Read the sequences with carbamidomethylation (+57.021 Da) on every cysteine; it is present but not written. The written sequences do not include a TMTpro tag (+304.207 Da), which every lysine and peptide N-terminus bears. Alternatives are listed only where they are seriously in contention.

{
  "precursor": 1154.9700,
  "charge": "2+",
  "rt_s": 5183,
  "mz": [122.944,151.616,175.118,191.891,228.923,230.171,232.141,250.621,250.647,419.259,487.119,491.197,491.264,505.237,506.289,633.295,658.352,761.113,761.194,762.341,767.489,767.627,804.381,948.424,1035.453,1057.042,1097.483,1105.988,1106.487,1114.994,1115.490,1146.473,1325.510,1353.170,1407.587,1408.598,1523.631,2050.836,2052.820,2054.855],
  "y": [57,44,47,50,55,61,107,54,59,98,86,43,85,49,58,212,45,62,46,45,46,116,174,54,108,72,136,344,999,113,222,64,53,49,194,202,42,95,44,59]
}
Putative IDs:
#1 NSNS(ph)DGWESWEGASGEGR, 95%
PTMs: phosphorylation on S4; Share of listed intensity explained: 39%; Cleavages seen: 10 of 17; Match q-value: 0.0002; Neutral mass: 2307.925 Da
Peak annotations: 1105.988 (parent-H3PO4(2+)) | 633.295 (y7) | 1408.598 (y13 isotope) | 1407.587 (y13) | 804.381 (b5-H3PO4) | 1035.453 (y10) | 232.141 (y2) | 419.259 (b1) | 1146.473 (parent-NH3(2+)) | 506.289 (b2) | 948.424 (y9) | 505.237 (y5) | 175.118 (y1) | 762.341 (y8)

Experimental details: Sample source (organism): Mus musculus. Sample details: material: whole brain; time: postnatal day 21; extract: phosphopeptide immunoaffinity enrichment. Digest: trypsin. Note that the data were acquired on Orbitrap Fusion with HCD fragmentation.